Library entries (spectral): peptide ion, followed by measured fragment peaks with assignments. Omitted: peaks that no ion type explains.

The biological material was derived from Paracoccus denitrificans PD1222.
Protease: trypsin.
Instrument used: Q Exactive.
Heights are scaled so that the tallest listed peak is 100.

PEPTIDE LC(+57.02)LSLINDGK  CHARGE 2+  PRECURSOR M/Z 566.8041
[84.08, 7] imm K-NH3
[86.10, 100] imm L/I
[129.10, 13] y1-H2O
[130.09, 3] y1-NH3
[133.04, 4] imm C(cam)
[147.11, 7] y1
[183.11, 5] internal-LS-H2O
[200.14, 2] internal-IN-CO
[201.12, 6] internal-LS
[204.14, 8] y2
[228.13, 2] internal-IN
[246.13, 18] a2
[274.12, 24] b2
[296.20, 9] internal-LSL-H2O
[314.21, 3] internal-LSL
[319.16, 5] y3
[361.15, 2] internal-C(+57.02)LS
[387.21, 1] b3
[416.18, 3] y4-NH3
[433.20, 14] y4
[546.29, 9] y5
[659.37, 4] y6
[746.41, 18] y7
[859.49, 19] y8
[1019.52, 4] y9
Match confidence: 99%

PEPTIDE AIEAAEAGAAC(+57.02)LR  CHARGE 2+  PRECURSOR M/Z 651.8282
[102.06, 24] imm E
[143.08, 8] internal-AA
[157.13, 95] a2
[173.09, 9] internal-EA-CO
[175.12, 38] y1
[183.08, 7] internal-EA-H2O
[185.13, 100] b2
[201.09, 32] internal-EA
[215.14, 5] internal-IE-CO
[243.13, 5] internal-IE
[254.11, 10] internal-EAA-H2O
[272.12, 23] internal-EAA
[314.17, 51] b3
[343.16, 21] internal-AAEA
[385.21, 21] b4
[448.23, 9] y3
[519.27, 21] y4
[590.31, 10] y5
[647.33, 88] y6
[718.37, 80] y7
[847.41, 73] y8
[918.45, 54] y9
[989.49, 40] y10
Match confidence: 99%

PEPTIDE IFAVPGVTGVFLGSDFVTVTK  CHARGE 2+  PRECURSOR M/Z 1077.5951
[155.08, 9] internal-PG
[219.11, 4] internal-FA
[230.15, 2] y2-H2O
[233.17, 20] a2
[248.16, 7] y2
[254.15, 12] internal-VPG
[258.14, 2] internal-GVT
[261.16, 64] b2
[318.18, 5] internal-FAV
[332.20, 100] b3
[347.23, 3] y3
[355.20, 6] internal-PGVT
[403.27, 15] a4
[405.21, 2] internal-TGVF
[412.22, 6] internal-PGVTG
[431.27, 8] b4
[448.28, 7] y4
[511.29, 12] internal-PGVTGV
[547.34, 2] y5
[585.34, 4] b6
[694.41, 6] y6
[809.44, 1] y7
[862.47, 15] y17++
[896.47, 4] y8
[912.00, 2] y18++
[953.49, 16] y9
[1066.57, 9] y10
[1213.65, 18] y11
[1312.72, 3] y12
[1369.74, 10] y13
[1470.78, 13] y14
[1626.87, 2] y16
[1706.92, 2] b17
[1723.93, 45] y17
Match confidence: 99%

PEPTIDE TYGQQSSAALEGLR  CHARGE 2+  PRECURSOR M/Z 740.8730
[136.08, 19] imm Y
[159.08, 15] internal-SA
[175.12, 37] y1
[186.09, 26] internal-GQ
[237.12, 100] a2
[265.12, 38] b2
[322.14, 6] b3
[345.23, 26] y3
[450.20, 8] b4
[474.27, 16] y4
[507.27, 7] y10-H2O++
[587.35, 8] y5
[658.39, 22] y6
[729.43, 19] y7
[816.46, 38] y8
[903.50, 54] y9
[1031.54, 46] y10
[1216.64, 38] y12
Match confidence: 99%

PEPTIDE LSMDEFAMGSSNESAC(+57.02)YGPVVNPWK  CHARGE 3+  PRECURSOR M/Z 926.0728
[197.13, 16] internal-PV
[201.12, 12] b2
[212.10, 3] internal-NP
[219.08, 5] internal-SM
[232.07, 4] internal-AC(+57.02)
[244.09, 3] internal-NE
[245.08, 3] internal-DE
[247.08, 4] internal-MD
[254.15, 3] internal-GPV
[256.14, 5] internal-PW-CO
[284.14, 21] internal-PW
[296.11, 13] internal-C(+57.02)Y-CO
[324.10, 4] internal-C(+57.02)Y
[333.19, 14] y2
[381.12, 4] internal-C(+57.02)YG
[392.15, 6] internal-DEF
[398.18, 9] internal-NPW
[410.24, 3] internal-PVVN
[412.23, 4] y3-H2O
[420.24, 26] y7++
[430.25, 71] y3
[447.19, 5] b4
[526.28, 5] y4-H2O
[527.26, 16] y4-NH3
[544.29, 56] y4
[558.23, 3] b5-H2O
[576.24, 6] b5
[643.36, 22] y5
[705.29, 4] b6-H2O
[723.30, 4] b6
[776.33, 5] b7-H2O
[794.33, 13] b7
[839.48, 60] y7
[896.50, 100] y8
[917.41, 4] y17-H2O++
[1059.57, 40] y9
[1219.59, 31] y10
[1290.63, 17] y11
[1377.67, 22] y12
Match confidence: 99%

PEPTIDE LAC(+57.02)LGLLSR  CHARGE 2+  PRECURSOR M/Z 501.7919
[86.10, 100] imm L/I
[133.04, 33] imm C(cam)
[143.12, 3] internal-LG-CO
[157.13, 26] a2
[158.09, 2] y1-NH3
[171.11, 2] internal-LG
[173.13, 2] internal-LS-CO
[175.12, 13] y1
[183.11, 3] internal-LS-H2O
[185.13, 17] b2
[201.12, 2] internal-LS
[232.08, 5] internal-AC(+57.02)
[245.13, 2] y2-NH3
[246.13, 17] internal-C(+57.02)L-CO
[262.15, 5] y2
[274.12, 4] internal-C(+57.02)L
[331.14, 2] internal-C(+57.02)LG
[345.16, 14] b3
[375.24, 7] y3
[409.73, 2] y7++
[488.32, 3] y4
[545.34, 50] y5
[658.43, 26] y6
[818.46, 27] y7
[889.49, 10] y8
Match confidence: 99%